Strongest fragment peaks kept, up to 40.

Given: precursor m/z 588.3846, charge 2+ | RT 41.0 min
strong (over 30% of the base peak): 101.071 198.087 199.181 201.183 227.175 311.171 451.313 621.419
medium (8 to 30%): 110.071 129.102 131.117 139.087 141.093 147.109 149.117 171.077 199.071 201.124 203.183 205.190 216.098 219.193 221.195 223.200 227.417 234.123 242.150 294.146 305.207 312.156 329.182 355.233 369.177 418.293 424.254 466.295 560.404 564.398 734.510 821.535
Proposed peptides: {"LLQSLGLK(itraq8)": "99%"}
Chemical formula: C47[13C]7H98N13[15N]O14; Theoretical neutral mass: 1174.7592 Da; Precursor error: -3.9 ppm; Share of listed intensity explained: 64%; Backbone bonds with an ion: 6 of 7; Taxon: Capra hircus; Measured neutral mass: 1174.755 Da
Assignments: 101.071 (immonium Q), 198.087 (internal QS-H2O), 199.181 (a_2), 201.124 (internal SL), 216.098 (internal QS), 227.175 (b_2), 242.150 (internal LQ), 311.171 (internal LQS-H2O), 329.182 (internal LQS), 355.233 (b_3), 424.254 (b_4-H2O), 451.313 (y_1), 466.295 (y_6-H2O++), 564.398 (y_2), 621.419 (y_3), 734.510 (y_4), 821.535 (y_5)

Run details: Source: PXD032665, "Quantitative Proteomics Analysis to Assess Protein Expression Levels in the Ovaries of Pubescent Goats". The sample material stems from Capra hircus. The sample: strain: Anhui white goat; material: ovary; itraq mix: prepubertal and pubertal ovaries. Proteolysis: trypsin. The peptides were measured on Q Exactive HF.